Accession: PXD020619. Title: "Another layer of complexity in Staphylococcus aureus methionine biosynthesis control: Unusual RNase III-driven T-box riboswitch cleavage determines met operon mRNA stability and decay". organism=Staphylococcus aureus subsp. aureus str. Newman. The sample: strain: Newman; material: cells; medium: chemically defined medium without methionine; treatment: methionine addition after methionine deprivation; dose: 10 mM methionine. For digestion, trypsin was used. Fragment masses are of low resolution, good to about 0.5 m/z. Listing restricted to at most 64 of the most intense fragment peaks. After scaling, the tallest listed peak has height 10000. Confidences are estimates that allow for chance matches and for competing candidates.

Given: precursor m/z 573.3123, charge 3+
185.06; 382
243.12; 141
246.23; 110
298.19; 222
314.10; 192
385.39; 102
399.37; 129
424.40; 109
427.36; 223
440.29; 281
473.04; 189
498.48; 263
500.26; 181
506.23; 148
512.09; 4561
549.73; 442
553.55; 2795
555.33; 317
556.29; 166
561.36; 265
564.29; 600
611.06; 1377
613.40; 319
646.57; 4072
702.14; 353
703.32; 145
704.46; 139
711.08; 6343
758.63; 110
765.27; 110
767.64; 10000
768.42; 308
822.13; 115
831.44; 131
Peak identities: 440.29 y7 2+, 553.55 y9 2+, 611.06 y10 2+, 646.57 y11 2+, 711.08 y12 2+, 767.64 y13 2+, 512.09 y13 3+, 549.73 y14 3+, 185.06 b2, 298.19 b3, 427.36 b4, 498.48 b5, 613.40 b6, 702.14 y12-H2O 2+
Ranked matches:
1. ALLEADPEYRGSLKR (0.90)
Mods: none; Formula: C75H124N22O24; Mass error: -0.5 ppm; Bonds covered: 7 of 14; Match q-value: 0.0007; From protein: Small ribosomal subunit protein uS9 (rpsI, A6QJ59); Protein's organism: Staphylococcus aureus; Measured neutral mass: 1716.915 Da